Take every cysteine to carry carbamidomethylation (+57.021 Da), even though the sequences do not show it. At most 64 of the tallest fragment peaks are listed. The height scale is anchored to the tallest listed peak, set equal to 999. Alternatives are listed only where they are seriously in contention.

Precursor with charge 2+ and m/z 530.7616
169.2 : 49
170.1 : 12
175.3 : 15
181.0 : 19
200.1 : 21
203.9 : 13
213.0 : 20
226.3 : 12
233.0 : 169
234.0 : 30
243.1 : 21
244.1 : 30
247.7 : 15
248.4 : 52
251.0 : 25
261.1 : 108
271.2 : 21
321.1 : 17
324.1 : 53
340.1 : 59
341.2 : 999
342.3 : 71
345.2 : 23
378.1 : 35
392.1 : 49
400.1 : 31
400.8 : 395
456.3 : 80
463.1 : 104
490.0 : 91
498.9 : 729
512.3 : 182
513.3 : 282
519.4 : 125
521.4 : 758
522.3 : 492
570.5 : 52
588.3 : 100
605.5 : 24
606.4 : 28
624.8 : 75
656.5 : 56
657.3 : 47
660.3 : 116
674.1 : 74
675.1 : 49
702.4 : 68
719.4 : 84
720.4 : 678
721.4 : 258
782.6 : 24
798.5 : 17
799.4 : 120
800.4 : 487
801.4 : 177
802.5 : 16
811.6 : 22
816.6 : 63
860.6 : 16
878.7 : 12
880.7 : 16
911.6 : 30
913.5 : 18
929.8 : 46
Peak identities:
- 341.2: y2
- 456.3: y3
- 588.3: y4
- 800.4: y6
- 400.8: y6^2+
- 261.1: b2
- 720.4: b6
- 324.1: y2-NH3
- 243.1: b2-H2O
- 340.1: b3-H2O
- 702.4: b6-H2O
- 233.0: a2
- 521.4: precursor-H2O^2+
- 721.4: b6 M+1
- 801.4: y6 M+1
Interpretation: M[+15.9949]LPDK[+4.0251]DCR[+6.0201]
ID confidence: very high, 99%
Elemental formula: C35[13C]6H67[2H]4N13O15S2
Precursor mass error: +0.0 ppm
Cleavages seen: 4 of 7
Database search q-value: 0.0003
Organism: Homo sapiens
Measured neutral mass: 1059.509 Da

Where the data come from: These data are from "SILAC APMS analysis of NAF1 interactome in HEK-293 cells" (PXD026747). The sample derives from Homo sapiens. The sample: strain: Flp-In T-REx 293; material: cells; time: 3 h induction. The protein sample was treated with trypsin for digestion. The measurements were made on LTQ Orbitrap Elite. Fragment masses are of low resolution, good to about 0.5 m/z.